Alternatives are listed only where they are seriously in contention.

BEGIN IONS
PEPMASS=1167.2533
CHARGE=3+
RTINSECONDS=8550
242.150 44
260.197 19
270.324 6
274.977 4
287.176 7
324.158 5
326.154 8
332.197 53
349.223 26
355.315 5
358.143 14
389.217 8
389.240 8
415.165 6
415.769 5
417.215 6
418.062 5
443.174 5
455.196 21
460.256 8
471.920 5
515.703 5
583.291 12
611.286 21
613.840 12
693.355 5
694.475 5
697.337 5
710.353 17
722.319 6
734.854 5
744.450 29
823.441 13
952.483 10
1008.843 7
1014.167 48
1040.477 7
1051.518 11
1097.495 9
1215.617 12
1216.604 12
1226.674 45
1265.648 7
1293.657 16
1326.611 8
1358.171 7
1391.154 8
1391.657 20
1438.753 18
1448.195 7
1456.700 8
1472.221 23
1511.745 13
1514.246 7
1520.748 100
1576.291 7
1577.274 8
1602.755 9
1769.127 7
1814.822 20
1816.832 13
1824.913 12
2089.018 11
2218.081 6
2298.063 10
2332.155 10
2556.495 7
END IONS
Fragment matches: internal-LQ = 242.150, y2 = 260.197, internal-PPM = 326.154, b3 = 332.197, internal-PME = 358.143, internal-FLQ = 389.217, y3 = 389.240, internal-PMEG = 415.165, internal-PPME = 455.196, b4 = 460.256, internal-PPMEGV = 611.286, y10++ = 613.840, internal-PDLLEE = 697.337, y6 = 744.450, y22++ = 1215.617, y10 = 1226.674, y24++ = 1293.657, y25++ = 1358.171, y12 = 1438.753, y27++ = 1472.221, y28-H2O++ = 1511.745, y28++ = 1520.748, y17 = 1824.913, y19 = 2089.018, y20 = 2218.081
Peptide call: AFLQPPMEGVVLETYGSGNAPDNRPDLLEELK
Conf.: very likely, 90%
Alternatives: nothing close
Modified residues: none; Formula: C155H243N39O51S; Calculated mass: 3498.7341 Da; Explained intensity: 56%; Organism: Sparus aurata; Observed mass: 3498.738 Da

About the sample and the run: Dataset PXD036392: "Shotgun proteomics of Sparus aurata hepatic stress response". Sample species: Sparus aurata. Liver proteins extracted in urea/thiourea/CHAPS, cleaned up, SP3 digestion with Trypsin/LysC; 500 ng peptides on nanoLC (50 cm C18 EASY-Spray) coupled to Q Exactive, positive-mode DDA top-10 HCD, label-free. Enzyme used for proteolysis: trypsin. The mass spectrometer used for acquisition was Q Exactive.